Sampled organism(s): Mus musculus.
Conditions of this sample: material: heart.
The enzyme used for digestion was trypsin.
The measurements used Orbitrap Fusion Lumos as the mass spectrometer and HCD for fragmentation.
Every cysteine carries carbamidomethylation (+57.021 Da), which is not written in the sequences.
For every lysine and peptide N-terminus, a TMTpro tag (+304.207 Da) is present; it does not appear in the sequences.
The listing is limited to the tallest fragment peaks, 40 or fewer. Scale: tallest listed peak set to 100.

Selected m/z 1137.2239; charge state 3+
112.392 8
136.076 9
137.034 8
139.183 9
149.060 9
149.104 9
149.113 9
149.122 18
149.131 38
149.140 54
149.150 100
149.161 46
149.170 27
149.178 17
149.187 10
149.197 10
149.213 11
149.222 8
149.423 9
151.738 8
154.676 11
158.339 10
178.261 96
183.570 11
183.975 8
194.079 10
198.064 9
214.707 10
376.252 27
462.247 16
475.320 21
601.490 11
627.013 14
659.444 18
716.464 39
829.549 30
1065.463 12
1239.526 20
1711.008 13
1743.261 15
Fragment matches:
y3: 462.247
y8: 1065.463
y10: 1239.526
b1: 376.252
b2: 475.320
b4: 659.444
b5: 716.464
b6: 829.549
imm Y: 136.076
Possible sequences: {"AVLAGIYNTTELVMM(+15.99)QDSSPDFEDTWR": "uncertain", "AVLAGIYNTTELVM(+15.99)MQDSSPDFEDTWR": "uncertain"}
Organism: Mus musculus